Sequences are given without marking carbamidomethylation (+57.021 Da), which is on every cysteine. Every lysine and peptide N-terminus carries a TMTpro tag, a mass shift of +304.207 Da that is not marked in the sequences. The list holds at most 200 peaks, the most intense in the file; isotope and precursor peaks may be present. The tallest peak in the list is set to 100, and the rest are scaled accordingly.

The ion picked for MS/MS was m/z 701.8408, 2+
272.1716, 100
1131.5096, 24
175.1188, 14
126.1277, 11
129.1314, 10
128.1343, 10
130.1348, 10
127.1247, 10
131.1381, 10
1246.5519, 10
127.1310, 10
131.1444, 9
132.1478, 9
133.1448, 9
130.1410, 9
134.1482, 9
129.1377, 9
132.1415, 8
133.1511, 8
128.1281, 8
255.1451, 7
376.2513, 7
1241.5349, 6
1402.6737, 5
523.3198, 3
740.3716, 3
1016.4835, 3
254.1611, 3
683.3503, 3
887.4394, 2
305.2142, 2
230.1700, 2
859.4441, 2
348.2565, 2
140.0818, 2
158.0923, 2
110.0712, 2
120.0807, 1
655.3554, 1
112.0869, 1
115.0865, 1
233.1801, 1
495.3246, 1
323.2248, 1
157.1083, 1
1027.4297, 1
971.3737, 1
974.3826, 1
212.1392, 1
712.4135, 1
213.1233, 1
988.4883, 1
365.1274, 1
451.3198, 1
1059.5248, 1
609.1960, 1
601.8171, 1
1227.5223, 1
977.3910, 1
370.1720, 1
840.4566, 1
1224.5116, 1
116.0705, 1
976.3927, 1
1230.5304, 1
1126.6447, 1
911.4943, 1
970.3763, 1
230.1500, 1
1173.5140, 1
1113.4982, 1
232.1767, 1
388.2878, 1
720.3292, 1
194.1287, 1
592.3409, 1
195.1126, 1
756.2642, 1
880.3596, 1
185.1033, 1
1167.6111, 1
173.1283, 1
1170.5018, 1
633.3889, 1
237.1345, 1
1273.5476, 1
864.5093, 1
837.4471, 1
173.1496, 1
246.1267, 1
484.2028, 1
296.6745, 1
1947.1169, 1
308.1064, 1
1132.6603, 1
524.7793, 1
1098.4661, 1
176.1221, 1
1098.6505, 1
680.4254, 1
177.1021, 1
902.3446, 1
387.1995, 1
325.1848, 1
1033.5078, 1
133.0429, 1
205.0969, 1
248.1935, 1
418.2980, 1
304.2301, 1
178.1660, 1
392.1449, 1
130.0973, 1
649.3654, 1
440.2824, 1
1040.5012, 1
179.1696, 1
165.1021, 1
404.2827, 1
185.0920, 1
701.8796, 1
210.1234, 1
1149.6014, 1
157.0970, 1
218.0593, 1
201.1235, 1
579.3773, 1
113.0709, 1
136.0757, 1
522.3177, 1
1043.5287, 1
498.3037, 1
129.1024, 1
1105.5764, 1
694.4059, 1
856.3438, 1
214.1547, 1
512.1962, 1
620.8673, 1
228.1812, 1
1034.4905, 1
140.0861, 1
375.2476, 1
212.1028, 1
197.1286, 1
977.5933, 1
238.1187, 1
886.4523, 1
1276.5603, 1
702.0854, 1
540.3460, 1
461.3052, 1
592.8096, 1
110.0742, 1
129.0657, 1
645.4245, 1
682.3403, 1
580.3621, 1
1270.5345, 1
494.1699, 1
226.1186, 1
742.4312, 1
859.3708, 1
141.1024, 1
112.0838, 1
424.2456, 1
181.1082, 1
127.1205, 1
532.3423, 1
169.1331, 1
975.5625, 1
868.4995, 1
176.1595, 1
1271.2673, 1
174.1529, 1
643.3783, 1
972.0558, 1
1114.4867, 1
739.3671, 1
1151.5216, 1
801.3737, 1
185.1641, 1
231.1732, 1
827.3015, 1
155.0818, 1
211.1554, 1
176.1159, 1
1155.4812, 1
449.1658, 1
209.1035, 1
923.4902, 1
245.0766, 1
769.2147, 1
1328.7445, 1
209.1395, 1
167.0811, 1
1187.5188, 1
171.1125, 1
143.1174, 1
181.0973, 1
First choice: AFCGFEDPR
Est. probability: 99%
Alternatives: none found
Mods: only the fixed ones; Chemical formula: C56[13C]7H92N14[15N]2O18S; Precursor mass error: -0.1 ppm; Share of listed intensity explained: 86%; Bond coverage: 8 of 8; Neutral mass: 1401.667 Da
Fragment annotation: 175.1188 is y(1), 272.1716 is y(2), 387.1995 is y(3), 720.3292 is y(6), 880.3596 is y(7), 1027.4297 is y(8), 376.2513 is b(1), 523.3198 is b(2), 683.3503 is b(3), 740.3716 is b(4), 887.4394 is b(5), 1016.4835 is b(6), 1131.5096 is b(7), 157.1083 is y(1)-H2O, 158.0923 is y(1)-NH3, 254.1611 is y(2)-H2O, 255.1451 is y(2)-NH3, 370.1720 is y(3)-NH3, 1113.4982 is b(7)-H2O, 348.2565 is a(1), 495.3246 is a(2), 655.3554 is a(3), 859.4441 is a(5), 988.4883 is a(6), 1402.6737 is p, 177.1021 is int(GF-CO), 205.0969 is int(GF), 218.0593 is int(CG), 245.0766 is int(ED), 308.1064 is int(FC), 365.1274 is int(FCG), 392.1449 is int(FED), 449.1658 is int(GFED), 494.1699 is int(CGFE), 512.1962 is int(FCGF), 112.0869 is imm R-NH3, 120.0807 is imm F, 133.0429 is imm C(cam), 305.2142 is cleaved tag, 126.1277 is reporter ion, 127.1205 is reporter ion, 127.1247 is reporter ion, 127.1310 is reporter ion, 128.1281 is reporter ion, 128.1343 is reporter ion, 129.1314 is reporter ion, 129.1377 is reporter ion, 130.1348 is reporter ion, 130.1410 is reporter ion, 131.1381 is reporter ion, 131.1444 is reporter ion, 132.1415 is reporter ion, 132.1478 is reporter ion, 133.1448 is reporter ion, 133.1511 is reporter ion, 134.1482 is reporter ion, 176.1221 is y(1) M+1

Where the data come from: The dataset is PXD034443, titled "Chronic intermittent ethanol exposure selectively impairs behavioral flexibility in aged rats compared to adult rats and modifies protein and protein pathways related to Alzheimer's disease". Sample origin: Rattus norvegicus. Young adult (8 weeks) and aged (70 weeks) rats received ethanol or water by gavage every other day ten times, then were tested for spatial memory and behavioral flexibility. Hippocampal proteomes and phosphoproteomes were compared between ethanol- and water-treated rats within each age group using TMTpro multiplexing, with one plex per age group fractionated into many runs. Sample conditions: material: hippocampus; time: young adult (8 weeks old at start); tmt mix: ethanol gavage and water gavage rats; fraction: 23. The proteins underwent trypsin digestion. Instrument for these spectra: Q Exactive HF.